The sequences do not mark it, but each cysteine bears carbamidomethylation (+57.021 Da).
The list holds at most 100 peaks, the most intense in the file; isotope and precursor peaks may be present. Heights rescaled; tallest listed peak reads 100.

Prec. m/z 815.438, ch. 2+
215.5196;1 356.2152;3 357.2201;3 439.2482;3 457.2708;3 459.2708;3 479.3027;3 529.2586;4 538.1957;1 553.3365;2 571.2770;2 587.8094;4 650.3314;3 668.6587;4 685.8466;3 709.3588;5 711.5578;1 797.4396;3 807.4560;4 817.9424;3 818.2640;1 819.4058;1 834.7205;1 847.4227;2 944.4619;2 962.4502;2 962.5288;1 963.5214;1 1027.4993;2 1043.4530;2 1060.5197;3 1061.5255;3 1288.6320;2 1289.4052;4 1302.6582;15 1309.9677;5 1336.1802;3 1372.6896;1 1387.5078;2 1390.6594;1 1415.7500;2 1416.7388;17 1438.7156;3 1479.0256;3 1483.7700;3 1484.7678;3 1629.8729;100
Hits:
1. TILELVDHCAFALK	99%
Chemical formula: C74H120N18O21S
Cleavages seen: 8 of 13
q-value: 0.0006
Protein's organism: Caulobacter vibrioides
Precursor neutral mass: 1628.861 Da
Labelled peaks: 439.2482 [b4-H2O], 457.2708 [b4], 650.3314 [b11 2+], 685.8466 [b12 2+], 709.3588 [y6], 1060.5197 [y9], 1061.5255 [y9 13C], 1302.6582 [y11], 1415.7500 [y12], 1483.7700 [b13], 1484.7678 [b13 13C], 1629.8729 [parent]

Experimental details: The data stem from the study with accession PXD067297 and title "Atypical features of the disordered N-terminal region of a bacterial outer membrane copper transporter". Biological source: Caulobacter vibrioides NA1000. Proteolytic enzyme: trypsin. Spectra from timsTOF Pro.